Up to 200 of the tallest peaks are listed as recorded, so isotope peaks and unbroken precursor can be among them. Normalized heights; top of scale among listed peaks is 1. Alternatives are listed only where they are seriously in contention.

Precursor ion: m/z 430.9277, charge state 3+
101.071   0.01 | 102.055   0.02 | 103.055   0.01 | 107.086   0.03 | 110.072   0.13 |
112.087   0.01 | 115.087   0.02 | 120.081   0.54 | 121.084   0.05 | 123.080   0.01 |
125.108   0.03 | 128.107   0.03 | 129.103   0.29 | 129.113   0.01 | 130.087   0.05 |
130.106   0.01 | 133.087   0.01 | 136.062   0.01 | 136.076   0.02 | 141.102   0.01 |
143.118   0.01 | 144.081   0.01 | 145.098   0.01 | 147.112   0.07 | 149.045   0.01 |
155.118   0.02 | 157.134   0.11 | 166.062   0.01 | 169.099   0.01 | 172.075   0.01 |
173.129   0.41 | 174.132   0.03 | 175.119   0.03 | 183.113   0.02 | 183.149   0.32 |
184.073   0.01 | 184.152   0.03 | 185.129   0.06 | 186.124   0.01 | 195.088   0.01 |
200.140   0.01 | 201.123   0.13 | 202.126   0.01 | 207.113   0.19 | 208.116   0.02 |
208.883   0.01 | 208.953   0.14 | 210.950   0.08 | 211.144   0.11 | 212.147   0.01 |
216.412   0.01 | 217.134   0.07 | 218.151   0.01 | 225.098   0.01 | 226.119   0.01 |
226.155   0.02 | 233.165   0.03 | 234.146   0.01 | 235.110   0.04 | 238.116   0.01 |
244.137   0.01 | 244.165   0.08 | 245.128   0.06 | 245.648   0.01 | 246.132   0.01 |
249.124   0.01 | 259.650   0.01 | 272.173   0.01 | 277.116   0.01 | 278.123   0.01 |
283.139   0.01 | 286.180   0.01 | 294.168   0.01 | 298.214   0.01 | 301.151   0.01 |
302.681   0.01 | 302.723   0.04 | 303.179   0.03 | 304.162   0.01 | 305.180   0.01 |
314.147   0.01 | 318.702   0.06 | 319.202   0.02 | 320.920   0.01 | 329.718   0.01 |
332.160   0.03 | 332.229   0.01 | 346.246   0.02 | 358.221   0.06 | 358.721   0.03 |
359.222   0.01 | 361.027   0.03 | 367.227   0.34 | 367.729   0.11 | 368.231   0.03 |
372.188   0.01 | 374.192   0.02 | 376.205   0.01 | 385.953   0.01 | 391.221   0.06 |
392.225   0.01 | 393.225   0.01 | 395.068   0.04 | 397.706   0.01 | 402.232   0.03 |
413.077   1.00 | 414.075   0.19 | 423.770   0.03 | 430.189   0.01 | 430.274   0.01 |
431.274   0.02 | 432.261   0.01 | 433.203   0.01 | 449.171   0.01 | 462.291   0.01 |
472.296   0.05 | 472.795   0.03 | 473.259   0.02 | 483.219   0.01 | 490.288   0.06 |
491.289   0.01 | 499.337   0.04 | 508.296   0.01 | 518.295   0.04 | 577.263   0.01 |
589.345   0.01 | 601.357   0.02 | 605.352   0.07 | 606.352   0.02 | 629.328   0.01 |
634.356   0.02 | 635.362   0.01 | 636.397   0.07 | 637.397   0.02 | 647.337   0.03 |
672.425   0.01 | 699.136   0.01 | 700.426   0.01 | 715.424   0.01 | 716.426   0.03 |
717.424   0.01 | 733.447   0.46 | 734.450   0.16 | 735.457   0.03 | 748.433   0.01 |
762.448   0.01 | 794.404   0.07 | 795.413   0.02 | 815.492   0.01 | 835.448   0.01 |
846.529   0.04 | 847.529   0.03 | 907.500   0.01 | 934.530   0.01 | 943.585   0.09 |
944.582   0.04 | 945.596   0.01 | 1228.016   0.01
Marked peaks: 147.112 y1 +K, 244.165 y2 +P, 499.337 y4 +RV, 636.397 y5 +H, 318.702 y5++, 733.447 y6 +P, 367.227 y6++, 846.529 y7 +L, 423.770 y7++, 943.585 y8 +P, 472.296 y8++, 589.345 y10++ +SF, 201.123 b2 +LS, 129.103 y1-H2O, 130.087 y1-NH3, 226.155 y2-H2O, 716.426 y6-NH3, 183.113 b2-H2O, 173.129 a2, 183.149 internal-PL-CO, 207.113 internal-SF-CO, 211.144 internal-PL, 217.134 internal-FP-CO, 235.110 internal-SF, 245.128 internal-FP, 294.168 internal-HR, 332.160 internal-SFP, 391.221 internal-PHR, 490.288 internal-PHRV, 601.357 internal-PLPHR, 700.426 internal-PLPHRV, 110.072 immonium H, 112.087 immonium R-NH3, 120.081 immonium F, 129.113 immonium R, 121.084 immonium F iso1, 130.106 y1-H2O iso1, 174.132 a2 iso1, 184.152 internal-PL-CO iso1, 202.126 b2 iso1, 208.116 internal-SF-CO iso1, 212.147 internal-PL iso1, 246.132 internal-FP iso1, 319.202 y5++ iso1, 367.729 y6++ iso1, 368.231 y6++ iso2, 392.225 internal-PHR iso1, 472.795 y8++ iso1, 491.289 internal-PHRV iso1, 637.397 y5 iso1, 717.424 y6-NH3 iso1, 734.450 y6 iso1, 735.457 y6 iso2, 847.529 y7 iso1, 944.582 y8 iso1
Proposed sequence: LSFPLPHRVPK
Est. probability: 99%
Close rivals: n/a
PTMs: none
Formula: C62H99N17O13
Intensity explained: 61%
Cleavages seen: 9 of 10
Organism: Neurospora crassa
Measured neutral mass: 1289.761 Da

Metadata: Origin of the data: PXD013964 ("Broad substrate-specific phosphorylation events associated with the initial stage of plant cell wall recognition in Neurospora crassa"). The specimen is from Neurospora crassa. The sample: strain: FGSC 2489; genotype: wild type; medium: Vogel's salts, pre-grown on 2% sucrose; treatment: glucomannodextrins; dose: 2 mM; time: 2 minute; extract: IMAC phosphopeptide enrichment. Proteins were cut into peptides with trypsin. What were the spectra measured on? Q Exactive.